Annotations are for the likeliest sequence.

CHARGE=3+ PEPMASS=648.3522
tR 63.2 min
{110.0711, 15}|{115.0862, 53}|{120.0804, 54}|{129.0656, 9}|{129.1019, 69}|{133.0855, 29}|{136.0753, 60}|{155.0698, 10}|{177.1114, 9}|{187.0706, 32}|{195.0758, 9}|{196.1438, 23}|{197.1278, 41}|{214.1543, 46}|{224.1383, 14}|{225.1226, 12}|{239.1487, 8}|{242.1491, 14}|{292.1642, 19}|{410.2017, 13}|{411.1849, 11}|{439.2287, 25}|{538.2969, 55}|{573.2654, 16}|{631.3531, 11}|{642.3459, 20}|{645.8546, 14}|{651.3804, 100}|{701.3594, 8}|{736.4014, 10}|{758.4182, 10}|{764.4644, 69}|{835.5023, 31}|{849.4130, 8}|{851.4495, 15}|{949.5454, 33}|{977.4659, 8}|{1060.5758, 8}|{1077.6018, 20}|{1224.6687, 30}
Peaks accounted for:
120.0804,immonium F
136.0753,immonium Y
187.0706,internal GE
214.1543,a2+
224.1383,b2-H2O+
225.1226,b2-NH3+
242.1491,b2+
292.1642,internal YK
410.2017,b4-H2O+
411.1849,b4-NH3+
439.2287,y3+
538.2969,y4+
573.2654,b5-H2O+
642.3459,precursor-H2O+++
651.3804,y5+
701.3594,b6-H2O+
758.4182,y12++
764.4644,y6+
835.5023,y7+
849.4130,b7-NH3+
851.4495,y14++
949.5454,y8+
977.4659,b8-NH3+
1060.5758,y9-NH3+
1077.6018,y9+
1224.6687,y10+
Best candidate: QLGEYKFQNALLVRYT [confident, 99%]
PTMs: none
Molecular formula: C90H139N23O25
Calculated mass: 1942.0312 Da
Explained intensity: 70%
Cleavages seen: 10 of 15
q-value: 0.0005
Protein's organism: Homo sapiens
Measured neutral mass: 1942.035 Da

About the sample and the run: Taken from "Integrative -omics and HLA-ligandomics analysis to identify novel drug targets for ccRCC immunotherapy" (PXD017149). In terms of species, the sample is from Homo sapiens. HLA class I (W6/32) and class II (Tü39, L243) peptide complexes immunoaffinity purified from tissue; peptides analysed by reversed-phase nanoLC-MS/MS on LTQ Orbitrap, five technical replicates per sample; Proteome Discoverer search, unspecific cleavage, 5% FDR. Experimental condition: material: tumor tissue; clinical group: clear cell renal cell carcinoma; extract: HLA class II peptides (Tü39 and L243 immunoprecipitation). Digestion enzyme: none used. MS instrument: LTQ Orbitrap | fragmentation: HCD.